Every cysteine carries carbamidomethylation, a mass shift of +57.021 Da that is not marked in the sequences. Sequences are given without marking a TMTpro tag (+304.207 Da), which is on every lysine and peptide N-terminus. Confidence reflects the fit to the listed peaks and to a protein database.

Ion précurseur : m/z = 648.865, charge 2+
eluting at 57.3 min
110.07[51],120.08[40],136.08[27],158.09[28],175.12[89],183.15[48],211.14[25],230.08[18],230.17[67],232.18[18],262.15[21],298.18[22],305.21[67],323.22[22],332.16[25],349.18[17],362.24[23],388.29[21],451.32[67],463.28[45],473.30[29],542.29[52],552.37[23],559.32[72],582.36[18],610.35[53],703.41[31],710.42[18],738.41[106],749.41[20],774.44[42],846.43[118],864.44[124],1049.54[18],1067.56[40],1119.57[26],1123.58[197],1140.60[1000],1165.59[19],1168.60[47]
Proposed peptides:
1) GTFQPLSSR - confident
Calculated mass: 1295.7158 Da
Matched intensity: 25%
Backbone bonds with an ion: 7 of 8
Protein's organism: Mus musculus
Fragment ions: 120.08 imm F | 158.09 y1-17 | 175.12 y1 | 262.15 y2 | 298.18 PLS internal | 305.21 tag ion | 332.16 y3-17 | 349.18 y3 | 362.24 b1 | 463.28 b2 | 542.29 y5-17 | 559.32 y5 | 582.36 a3 | 610.35 b3 | 710.42 a4 | 738.41 b4

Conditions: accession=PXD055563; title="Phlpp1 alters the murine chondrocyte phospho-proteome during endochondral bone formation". Source species: Mus musculus. Recorded for this sample: material: chondrocytes; extract: total protein (unenriched); fraction: 08. enzyme=trypsin. Instrument: Orbitrap Fusion Lumos.